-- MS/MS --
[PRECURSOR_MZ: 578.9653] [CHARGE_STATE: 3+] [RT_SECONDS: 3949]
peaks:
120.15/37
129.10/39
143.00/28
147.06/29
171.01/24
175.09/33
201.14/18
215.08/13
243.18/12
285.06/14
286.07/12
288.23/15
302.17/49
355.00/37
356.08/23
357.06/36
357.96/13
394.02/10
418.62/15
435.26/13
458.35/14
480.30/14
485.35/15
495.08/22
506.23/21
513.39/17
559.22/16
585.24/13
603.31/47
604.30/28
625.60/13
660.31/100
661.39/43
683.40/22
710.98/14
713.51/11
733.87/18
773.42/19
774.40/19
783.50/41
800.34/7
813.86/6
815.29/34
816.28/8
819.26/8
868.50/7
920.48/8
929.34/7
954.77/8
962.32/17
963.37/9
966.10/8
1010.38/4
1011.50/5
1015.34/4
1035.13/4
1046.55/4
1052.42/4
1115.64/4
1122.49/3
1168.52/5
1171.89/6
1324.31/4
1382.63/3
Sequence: NKDVQDDFLGPAFLR
Conf.: 99%
Next best: none close
Mods: none | Chemical formula: C78H119N21O24 | Mass error: +0.2 ppm | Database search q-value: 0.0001 | Neutral mass: 1733.874 Da | Stretches of unproven order: N1-K2, D3-Q5
Marked peaks:
660.31: y6
302.17: y5++
603.31: y5
661.39: y6 13C
120.15: immonium F
815.29: b7
175.09: y1
506.23: y4
773.42: y7
962.32: b8
288.23: y2
585.24: b5
435.26: y3
215.08: a2
243.18: b2
963.37: b8 13C
920.48: y8
816.28: b7 13C

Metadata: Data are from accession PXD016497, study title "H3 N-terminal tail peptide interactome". Derived from Xenopus laevis. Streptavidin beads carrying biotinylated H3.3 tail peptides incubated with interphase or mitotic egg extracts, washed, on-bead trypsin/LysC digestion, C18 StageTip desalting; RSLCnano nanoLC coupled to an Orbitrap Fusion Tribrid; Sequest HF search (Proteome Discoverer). Conditions of this sample: material: egg extract; extract: biotinylated H3.3 N-terminal tail peptide pull-down, streptavidin beads. Digestion: trypsin. Fragmentation mode: HCD. Fragment tolerance: 0.5 m/z.